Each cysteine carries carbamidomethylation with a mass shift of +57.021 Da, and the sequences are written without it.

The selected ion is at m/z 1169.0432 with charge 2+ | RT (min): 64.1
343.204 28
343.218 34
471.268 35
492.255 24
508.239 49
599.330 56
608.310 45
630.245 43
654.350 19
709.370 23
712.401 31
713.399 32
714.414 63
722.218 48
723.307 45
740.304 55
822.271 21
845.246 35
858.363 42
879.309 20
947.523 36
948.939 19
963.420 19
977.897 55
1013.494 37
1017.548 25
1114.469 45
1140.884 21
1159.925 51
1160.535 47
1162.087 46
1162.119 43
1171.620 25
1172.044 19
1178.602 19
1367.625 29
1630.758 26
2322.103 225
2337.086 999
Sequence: LSGYSVTDSSYCTGFIQQPAR
Assignment confidence: very likely, 90%
Calculated monoisotopic mass: 2336.0743 Da
Bond coverage: 6 of 20
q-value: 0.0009
From protein: Ig-like domain-containing protein (A0A8C1LTW3)
Residues: 24-44
Measured neutral mass: 2336.072 Da
Residues whose order the peaks leave open: L1-S5, V6-C12, T13-F15, P19-R21
Annotated peaks: [(343.20, "y3+"), (471.27, "y4+"), (508.24, "b5+"), (599.33, "y5+"), (712.40, "y6+"), (1017.55, "y9+"), (1160.54, "p-NH3++"), (2337.09, "p+")]

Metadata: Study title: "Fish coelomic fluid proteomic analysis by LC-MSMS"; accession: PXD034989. Digestion was done with trypsin. The experiment used timsTOF Pro as its mass spectrometer.